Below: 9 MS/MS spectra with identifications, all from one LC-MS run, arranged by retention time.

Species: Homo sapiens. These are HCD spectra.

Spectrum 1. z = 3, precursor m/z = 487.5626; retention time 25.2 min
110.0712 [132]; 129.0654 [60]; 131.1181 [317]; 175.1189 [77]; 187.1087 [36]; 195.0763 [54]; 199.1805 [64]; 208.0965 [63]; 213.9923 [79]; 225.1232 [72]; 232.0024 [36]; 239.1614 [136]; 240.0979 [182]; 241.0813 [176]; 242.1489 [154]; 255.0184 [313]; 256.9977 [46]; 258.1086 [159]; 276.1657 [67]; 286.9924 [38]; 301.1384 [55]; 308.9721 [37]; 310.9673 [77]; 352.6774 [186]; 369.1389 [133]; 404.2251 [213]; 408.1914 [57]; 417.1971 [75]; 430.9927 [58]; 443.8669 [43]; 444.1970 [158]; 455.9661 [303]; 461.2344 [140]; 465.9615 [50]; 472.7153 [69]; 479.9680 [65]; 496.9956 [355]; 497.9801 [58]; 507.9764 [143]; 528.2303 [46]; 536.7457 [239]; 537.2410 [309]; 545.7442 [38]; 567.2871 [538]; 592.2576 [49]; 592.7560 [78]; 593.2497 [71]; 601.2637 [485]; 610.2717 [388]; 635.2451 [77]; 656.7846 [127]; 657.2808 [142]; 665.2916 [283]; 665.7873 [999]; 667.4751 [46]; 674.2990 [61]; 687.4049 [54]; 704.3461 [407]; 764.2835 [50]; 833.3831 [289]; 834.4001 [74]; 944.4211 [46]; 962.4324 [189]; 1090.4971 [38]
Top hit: LQEQEEHYQTR - 99%
Ions assigned: y1 at 175.1189; y2 at 276.1657; y3 at 404.2251; y4 at 567.2871; y5 at 704.3461; y5++ at 352.6774; y6 at 833.3831; y6++ at 417.1971; y7 at 962.4324; y8 at 1090.4971; y8++ at 545.7442; y9++ at 610.2717; y10++ at 674.2990; b2 at 242.1489; y6-H2O++ at 408.1914; y7-H2O at 944.4211; y7-H2O++ at 472.7153; y8-H2O++ at 536.7457; y8-NH3++ at 537.2410; y9-H2O++ at 601.2637; y10-H2O++ at 665.2916; y10-NH3++ at 665.7873; b2-NH3 at 225.1232; int(QE-H2O) at 240.0979; int(QE) at 258.1086; imm(H) at 110.0712

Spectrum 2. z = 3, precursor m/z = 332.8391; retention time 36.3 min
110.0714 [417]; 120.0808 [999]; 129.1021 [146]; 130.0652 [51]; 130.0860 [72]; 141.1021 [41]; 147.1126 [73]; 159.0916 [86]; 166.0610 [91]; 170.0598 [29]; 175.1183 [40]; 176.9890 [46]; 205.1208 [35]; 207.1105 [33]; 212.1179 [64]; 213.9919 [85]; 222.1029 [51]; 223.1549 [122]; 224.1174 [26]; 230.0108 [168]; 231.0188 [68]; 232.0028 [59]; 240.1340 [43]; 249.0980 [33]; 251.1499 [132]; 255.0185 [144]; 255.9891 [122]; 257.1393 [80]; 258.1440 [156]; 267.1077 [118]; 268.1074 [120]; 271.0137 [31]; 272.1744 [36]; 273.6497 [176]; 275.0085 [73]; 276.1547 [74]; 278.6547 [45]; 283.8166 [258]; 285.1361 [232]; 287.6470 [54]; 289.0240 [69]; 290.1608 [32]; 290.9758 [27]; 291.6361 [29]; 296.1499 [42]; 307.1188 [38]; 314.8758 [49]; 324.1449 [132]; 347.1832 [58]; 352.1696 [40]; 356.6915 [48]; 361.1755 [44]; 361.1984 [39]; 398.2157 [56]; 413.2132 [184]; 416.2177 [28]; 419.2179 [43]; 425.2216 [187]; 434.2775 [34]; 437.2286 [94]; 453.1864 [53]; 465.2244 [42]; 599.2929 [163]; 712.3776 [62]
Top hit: FHLWHEK - 99%
Ions assigned: y1 at 147.1126; y2 at 276.1547; y3 at 413.2132; y3++ at 207.1105; y4 at 599.2929; y5 at 712.3776; y5++ at 356.6915; y6++ at 425.2216; y6+++ at 283.8166; b2 at 285.1361; b3 at 398.2157; y1-H2O at 129.1021; y1-NH3 at 130.0860; y2-H2O at 258.1440; y4-NH3++ at 291.6361; y6-H2O++ at 416.2177; a2 at 257.1393; int(HL-CO) at 223.1549; int(HE-H2O) at 249.0980; int(HL) at 251.1499; int(HE) at 267.1077; int(WH-CO) at 296.1499; int(WH) at 324.1449; int(HLW) at 437.2286; int(WHE) at 453.1864; imm(H) at 110.0714; imm(F) at 120.0808; imm(W) at 159.0916

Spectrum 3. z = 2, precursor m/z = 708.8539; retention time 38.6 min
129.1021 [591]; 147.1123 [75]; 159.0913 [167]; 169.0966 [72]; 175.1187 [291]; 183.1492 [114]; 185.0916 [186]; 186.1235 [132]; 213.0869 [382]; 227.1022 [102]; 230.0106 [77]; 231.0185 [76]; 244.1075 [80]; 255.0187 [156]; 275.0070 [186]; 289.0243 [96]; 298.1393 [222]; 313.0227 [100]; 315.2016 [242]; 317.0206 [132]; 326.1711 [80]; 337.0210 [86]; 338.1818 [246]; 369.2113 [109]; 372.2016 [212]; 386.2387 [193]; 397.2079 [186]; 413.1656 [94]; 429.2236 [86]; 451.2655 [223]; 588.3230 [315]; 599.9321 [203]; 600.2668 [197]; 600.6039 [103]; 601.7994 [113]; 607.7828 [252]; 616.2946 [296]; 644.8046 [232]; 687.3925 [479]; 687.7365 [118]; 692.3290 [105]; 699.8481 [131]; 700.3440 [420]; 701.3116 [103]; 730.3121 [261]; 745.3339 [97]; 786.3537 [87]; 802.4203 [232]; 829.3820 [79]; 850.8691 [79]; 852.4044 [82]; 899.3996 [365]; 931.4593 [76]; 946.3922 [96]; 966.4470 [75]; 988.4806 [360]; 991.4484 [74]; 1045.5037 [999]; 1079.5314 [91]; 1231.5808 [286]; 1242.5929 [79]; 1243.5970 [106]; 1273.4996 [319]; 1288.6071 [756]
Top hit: KGWGGEDVHLYR - 99%
Ions assigned: y1 at 175.1187; y2 at 338.1818; y3 at 451.2655; y4 at 588.3230; y5 at 687.3925; y6 at 802.4203; y7 at 931.4593; y8 at 988.4806; y9 at 1045.5037; y10 at 1231.5808; y10++ at 616.2946; y11 at 1288.6071; y11++ at 644.8046; b2 at 186.1235; b3 at 372.2016; b4 at 429.2236; b7 at 730.3121; b8 at 829.3820; b9 at 966.4470; b10 at 1079.5314; b11 at 1242.5929; y10-NH3++ at 607.7828; b2-NH3 at 169.0966; prec-H2O++ at 699.8481; prec-NH3++ at 700.3440; int(GW) at 244.1075; imm(W) at 159.0913; b11 isotope at 1243.5970

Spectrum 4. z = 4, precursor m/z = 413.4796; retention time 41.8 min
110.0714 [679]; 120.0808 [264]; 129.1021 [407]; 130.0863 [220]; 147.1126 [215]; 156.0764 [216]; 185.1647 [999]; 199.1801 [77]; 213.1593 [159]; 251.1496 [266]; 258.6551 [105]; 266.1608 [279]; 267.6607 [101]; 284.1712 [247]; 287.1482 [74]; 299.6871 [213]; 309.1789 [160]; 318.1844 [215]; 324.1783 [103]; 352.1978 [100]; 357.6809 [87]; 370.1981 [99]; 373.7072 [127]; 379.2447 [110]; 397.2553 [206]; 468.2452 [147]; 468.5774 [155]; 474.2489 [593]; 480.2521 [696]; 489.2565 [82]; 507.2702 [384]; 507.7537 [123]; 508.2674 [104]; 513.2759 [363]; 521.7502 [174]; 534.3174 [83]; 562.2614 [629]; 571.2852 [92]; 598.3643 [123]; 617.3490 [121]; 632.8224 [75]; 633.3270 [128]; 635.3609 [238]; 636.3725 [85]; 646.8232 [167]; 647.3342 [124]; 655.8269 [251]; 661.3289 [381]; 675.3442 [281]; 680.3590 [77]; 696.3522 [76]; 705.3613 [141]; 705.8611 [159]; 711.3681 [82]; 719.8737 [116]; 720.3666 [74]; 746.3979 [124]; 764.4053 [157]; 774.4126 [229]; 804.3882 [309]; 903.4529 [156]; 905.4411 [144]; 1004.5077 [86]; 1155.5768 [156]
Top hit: LVFREEIETHLHK - 99%
Ions assigned: y1 at 147.1126; y2 at 284.1712; y3 at 397.2553; y4 at 534.3174; y4++ at 267.6607; y5 at 635.3609; y5++ at 318.1844; y6 at 764.4053; y11++ at 719.8737; y11+++ at 480.2521; y12+++ at 513.2759; b2 at 213.1593; b6 at 774.4126; y1-H2O at 129.1021; y1-NH3 at 130.0863; y2-H2O at 266.1608; y3-H2O at 379.2447; y5-H2O at 617.3490; y5-H2O++ at 309.1789; y6-H2O at 746.3979; y11-NH3++ at 711.3681; a2 at 185.1647; int(HL) at 251.1496; int(THL) at 352.1978; int(THLH) at 489.2565; int(FREE) at 562.2614; imm(H) at 110.0714; imm(F) at 120.0808

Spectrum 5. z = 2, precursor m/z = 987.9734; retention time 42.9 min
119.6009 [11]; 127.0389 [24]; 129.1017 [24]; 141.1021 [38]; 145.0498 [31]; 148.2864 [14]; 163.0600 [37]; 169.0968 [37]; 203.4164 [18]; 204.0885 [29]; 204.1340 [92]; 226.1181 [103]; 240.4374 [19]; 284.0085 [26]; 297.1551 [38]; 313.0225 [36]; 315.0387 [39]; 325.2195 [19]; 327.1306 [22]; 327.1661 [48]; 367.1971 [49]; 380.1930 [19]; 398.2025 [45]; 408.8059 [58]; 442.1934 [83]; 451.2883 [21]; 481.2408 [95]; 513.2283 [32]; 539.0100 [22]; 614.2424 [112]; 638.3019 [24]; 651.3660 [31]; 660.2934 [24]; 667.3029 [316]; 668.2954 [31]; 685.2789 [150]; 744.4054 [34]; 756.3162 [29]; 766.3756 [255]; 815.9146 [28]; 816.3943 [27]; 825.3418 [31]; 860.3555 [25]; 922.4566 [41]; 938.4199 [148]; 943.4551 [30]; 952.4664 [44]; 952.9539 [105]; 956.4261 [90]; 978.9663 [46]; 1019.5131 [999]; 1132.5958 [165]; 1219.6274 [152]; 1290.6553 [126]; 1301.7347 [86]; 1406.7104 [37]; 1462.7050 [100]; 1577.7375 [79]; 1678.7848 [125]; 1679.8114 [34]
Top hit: APQTDGN(deam)ASLPGVVGENYGK - 99%
Ions assigned: y2 at 204.1340; y3 at 367.1971; y4 at 481.2408; y6 at 667.3029; y7 at 766.3756; y9 at 922.4566; y10 at 1019.5131; y11 at 1132.5958; y12 at 1219.6274; y13 at 1290.6553; y15 at 1462.7050; y16 at 1577.7375; y17 at 1678.7848; b2 at 169.0968; b3 at 297.1551; b4 at 398.2025; b5 at 513.2283; b7 at 685.2789; b8 at 756.3162; b10 at 956.4261; y1-H2O at 129.1017; y19-H2O++ at 943.4551; b4-H2O at 380.1930; b9-H2O at 825.3418; b10-H2O at 938.4199; a2 at 141.1021; prec-H2O++ at 978.9663; int(PQ) at 226.1181; int(PQT) at 327.1661; int(PQTD) at 442.1934; int(PQTDGN(deam)) at 614.2424

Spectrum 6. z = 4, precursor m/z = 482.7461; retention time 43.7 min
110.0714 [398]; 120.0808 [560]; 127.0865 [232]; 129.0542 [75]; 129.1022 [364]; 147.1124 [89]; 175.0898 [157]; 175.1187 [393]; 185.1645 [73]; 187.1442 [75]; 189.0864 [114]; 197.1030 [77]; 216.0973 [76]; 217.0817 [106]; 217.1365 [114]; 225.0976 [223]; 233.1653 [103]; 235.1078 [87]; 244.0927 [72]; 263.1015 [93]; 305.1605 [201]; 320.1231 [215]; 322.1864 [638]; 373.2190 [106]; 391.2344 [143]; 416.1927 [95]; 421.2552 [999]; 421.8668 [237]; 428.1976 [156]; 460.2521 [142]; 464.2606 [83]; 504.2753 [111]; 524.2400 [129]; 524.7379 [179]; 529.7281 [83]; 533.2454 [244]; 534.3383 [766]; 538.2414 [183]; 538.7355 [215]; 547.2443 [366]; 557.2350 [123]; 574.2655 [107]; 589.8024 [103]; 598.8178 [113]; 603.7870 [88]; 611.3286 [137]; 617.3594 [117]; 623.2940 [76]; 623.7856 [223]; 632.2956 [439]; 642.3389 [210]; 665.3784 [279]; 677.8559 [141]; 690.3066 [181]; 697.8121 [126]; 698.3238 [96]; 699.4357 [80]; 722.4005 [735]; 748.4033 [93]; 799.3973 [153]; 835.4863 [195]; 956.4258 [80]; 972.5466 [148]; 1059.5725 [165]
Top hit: KAMNEASHSHLGMLVFR - 99%
Ions assigned: y1 at 175.1187; y2 at 322.1864; y3 at 421.2552; y4 at 534.3383; y5 at 665.3784; y6 at 722.4005; y7 at 835.4863; y8 at 972.5466; y9 at 1059.5725; y10++ at 598.8178; y11++ at 642.3389; y12++ at 677.8559; y14++ at 799.3973; b5 at 574.2655; b9 at 956.4258; b10++ at 547.2443; b11++ at 603.7870; b12++ at 632.2956; b12+++ at 421.8668; b13++ at 697.8121; y2-NH3 at 305.1605; b4-NH3 at 428.1976; b5-NH3 at 557.2350; b10-H2O++ at 538.2414; b10-NH3++ at 538.7355; b12-H2O++ at 623.2940; b12-NH3++ at 623.7856; int(SH-CO) at 197.1030; int(NE-CO) at 216.0973; int(SH) at 225.0976; int(NE) at 244.0927; imm(H) at 110.0714; imm(F) at 120.0808

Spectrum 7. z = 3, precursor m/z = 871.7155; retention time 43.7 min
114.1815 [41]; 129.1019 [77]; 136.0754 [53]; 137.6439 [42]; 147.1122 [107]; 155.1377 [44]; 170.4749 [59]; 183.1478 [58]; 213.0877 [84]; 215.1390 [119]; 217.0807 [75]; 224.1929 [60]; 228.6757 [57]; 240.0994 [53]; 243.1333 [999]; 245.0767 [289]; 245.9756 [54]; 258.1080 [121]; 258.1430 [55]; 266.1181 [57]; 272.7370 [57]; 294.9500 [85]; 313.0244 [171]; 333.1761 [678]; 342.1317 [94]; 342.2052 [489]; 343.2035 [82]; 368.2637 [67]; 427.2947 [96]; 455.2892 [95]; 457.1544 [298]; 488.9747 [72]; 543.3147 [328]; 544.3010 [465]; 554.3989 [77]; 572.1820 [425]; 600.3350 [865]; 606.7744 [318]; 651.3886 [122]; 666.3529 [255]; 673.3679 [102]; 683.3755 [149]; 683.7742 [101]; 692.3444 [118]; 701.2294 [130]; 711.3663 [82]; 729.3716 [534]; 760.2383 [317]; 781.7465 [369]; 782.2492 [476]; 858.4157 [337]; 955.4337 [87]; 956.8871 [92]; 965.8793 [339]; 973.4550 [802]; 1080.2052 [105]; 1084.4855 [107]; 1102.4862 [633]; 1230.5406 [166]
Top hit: LEVINNPDEDDEQEDEEGPLGEK - 99%
Ions assigned: y1 at 147.1122; y3 at 333.1761; y5 at 543.3147; y6 at 600.3350; y7 at 729.3716; y8 at 858.4157; y9 at 973.4550; y10 at 1102.4862; y11 at 1230.5406; y17++ at 965.8793; b2 at 243.1333; b3 at 342.2052; b4 at 455.2892; b6 at 683.3755; y1-H2O at 129.1019; y2-H2O at 258.1430; y7-H2O at 711.3663; y9-H2O at 955.4337; y10-H2O at 1084.4855; y11-H2O++ at 606.7744; y17-H2O++ at 956.8871; b6-NH3 at 666.3529; a2 at 215.1390; int(PD) at 213.0877; int(DE-CO) at 217.0807; int(EQ-H2O) at 240.0994; int(DE) at 245.0767; int(EQ) at 258.1080; int(PDE) at 342.1317; int(PDED) at 457.1544; int(PDEDD) at 572.1820; int(PDEDDE) at 701.2294

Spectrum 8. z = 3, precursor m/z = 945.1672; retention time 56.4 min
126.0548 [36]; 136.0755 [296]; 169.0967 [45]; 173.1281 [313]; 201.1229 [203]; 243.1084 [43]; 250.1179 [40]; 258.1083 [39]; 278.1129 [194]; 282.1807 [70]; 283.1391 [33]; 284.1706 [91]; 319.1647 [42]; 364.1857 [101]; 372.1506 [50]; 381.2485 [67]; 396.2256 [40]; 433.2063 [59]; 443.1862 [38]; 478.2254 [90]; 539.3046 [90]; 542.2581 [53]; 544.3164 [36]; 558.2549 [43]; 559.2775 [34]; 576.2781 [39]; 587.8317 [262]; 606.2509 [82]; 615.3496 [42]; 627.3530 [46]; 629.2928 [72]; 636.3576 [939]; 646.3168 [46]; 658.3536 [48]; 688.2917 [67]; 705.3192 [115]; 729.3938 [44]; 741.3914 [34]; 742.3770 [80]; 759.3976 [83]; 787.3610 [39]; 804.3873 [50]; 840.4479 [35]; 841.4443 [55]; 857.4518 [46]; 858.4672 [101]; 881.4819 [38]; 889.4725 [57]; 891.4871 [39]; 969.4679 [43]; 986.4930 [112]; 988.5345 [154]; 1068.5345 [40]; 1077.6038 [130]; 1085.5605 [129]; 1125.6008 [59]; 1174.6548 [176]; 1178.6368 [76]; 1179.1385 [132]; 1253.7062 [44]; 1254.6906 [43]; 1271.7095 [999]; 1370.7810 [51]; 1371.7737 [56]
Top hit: SLYNPAIVYANQEVPPPVEQQLVHK - 99%
Ions assigned: y2 at 284.1706; y7 at 881.4819; y9 at 1077.6038; y9++ at 539.3046; y10 at 1174.6548; y10++ at 587.8317; y11 at 1271.7095; y11++ at 636.3576; y12 at 1370.7810; y21++ at 1178.6368; b2 at 201.1229; b3 at 364.1857; b4 at 478.2254; b6 at 646.3168; b7 at 759.3976; b8 at 858.4672; y11-H2O at 1253.7062; y11-NH3 at 1254.6906; y11-H2O++ at 627.3530; b5-NH3 at 558.2549; b6-NH3 at 629.2928; b7-H2O at 741.3914; b7-NH3 at 742.3770; b8-NH3 at 841.4443; a2 at 173.1281; int(PA) at 169.0967; int(NQ) at 243.1084; int(YN-CO) at 250.1179; int(QE) at 258.1083; int(YN) at 278.1129; int(PAI) at 282.1807; int(NPA) at 283.1391; int(NQE) at 372.1506; int(PAIV) at 381.2485; int(NPAI) at 396.2256; int(ANQE) at 443.1862; int(PAIVYA) at 615.3496; imm(Y) at 136.0755; y21++ isotope at 1179.1385; y12 isotope at 1371.7737

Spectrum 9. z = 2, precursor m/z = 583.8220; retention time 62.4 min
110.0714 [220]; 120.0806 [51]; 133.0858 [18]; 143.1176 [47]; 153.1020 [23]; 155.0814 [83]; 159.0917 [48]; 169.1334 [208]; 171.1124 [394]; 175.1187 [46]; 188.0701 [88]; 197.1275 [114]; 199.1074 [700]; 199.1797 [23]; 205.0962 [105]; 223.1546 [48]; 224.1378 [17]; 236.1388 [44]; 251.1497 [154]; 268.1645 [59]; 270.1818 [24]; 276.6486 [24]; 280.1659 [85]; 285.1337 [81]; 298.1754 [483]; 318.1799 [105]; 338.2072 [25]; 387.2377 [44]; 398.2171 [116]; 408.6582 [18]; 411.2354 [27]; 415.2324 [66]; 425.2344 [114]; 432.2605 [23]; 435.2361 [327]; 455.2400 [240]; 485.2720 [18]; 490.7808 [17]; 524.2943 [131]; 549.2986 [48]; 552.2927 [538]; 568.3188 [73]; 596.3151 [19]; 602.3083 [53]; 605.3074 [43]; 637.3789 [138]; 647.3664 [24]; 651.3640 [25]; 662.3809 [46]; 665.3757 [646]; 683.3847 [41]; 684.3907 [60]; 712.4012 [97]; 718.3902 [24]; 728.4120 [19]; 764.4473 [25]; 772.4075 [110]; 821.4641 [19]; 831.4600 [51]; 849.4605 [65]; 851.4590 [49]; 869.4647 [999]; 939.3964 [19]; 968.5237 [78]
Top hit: TPVPGLFHLW - 99%
Ions assigned: y1 at 205.0962; y2 at 318.1799; y3 at 455.2400; y4 at 602.3083; y6 at 772.4075; y7 at 869.4647; y7++ at 435.2361; y8 at 968.5237; b2 at 199.1074; b3 at 298.1754; b7 at 712.4012; b8 at 849.4605; b8++ at 425.2344; b3-H2O at 280.1659; a2 at 171.1124; a3 at 270.1818; a8 at 821.4641; int(PG) at 155.0814; int(PV-CO) at 169.1334; int(PV) at 197.1275; int(HL-CO) at 223.1546; int(HL) at 251.1497; int(PGL) at 268.1645; int(FH) at 285.1337; int(LFH) at 398.2171; int(PGLF) at 415.2324; int(PGLFH) at 552.2927; int(PGLFHL) at 665.3757; imm(H) at 110.0714; imm(F) at 120.0806; imm(W) at 159.0917